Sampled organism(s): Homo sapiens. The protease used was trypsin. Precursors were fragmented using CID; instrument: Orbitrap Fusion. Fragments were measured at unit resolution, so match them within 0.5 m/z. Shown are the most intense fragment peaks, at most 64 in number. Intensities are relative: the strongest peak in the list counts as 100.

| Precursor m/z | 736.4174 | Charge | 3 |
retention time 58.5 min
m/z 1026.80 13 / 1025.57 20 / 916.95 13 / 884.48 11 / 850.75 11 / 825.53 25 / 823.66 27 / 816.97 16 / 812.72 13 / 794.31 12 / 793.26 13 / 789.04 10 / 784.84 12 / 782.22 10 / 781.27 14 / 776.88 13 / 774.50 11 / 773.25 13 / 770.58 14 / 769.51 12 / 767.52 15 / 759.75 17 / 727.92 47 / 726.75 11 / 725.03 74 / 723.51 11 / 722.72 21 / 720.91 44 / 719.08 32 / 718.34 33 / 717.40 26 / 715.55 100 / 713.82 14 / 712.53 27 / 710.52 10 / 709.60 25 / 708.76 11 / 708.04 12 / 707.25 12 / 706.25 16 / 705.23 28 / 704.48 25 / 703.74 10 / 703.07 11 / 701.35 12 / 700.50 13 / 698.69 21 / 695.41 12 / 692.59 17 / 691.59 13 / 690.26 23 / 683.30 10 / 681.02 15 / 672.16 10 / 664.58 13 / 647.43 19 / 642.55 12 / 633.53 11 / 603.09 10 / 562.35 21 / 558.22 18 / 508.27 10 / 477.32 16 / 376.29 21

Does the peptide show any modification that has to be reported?
Yes. To be listed: a TMT 6/10/11-plex tag on the N-terminus, acetylation on K9 and a TMT 6/10/11-plex tag on K15.

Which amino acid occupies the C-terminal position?
Lysine (K).

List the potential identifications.
* [+229.1629]-SLQPAVAEK[+42.0106]QGHQWK[+229.1629] [99%]

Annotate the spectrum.
823.66  b13^2+
825.53  b6 or y12^2+
376.29  y1
562.35  y2
1025.57  b8
776.88  y11^2+
884.48  y5

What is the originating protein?
Nuclear pore complex protein Nup214 (NUP214, P35658), residues 683 to 697.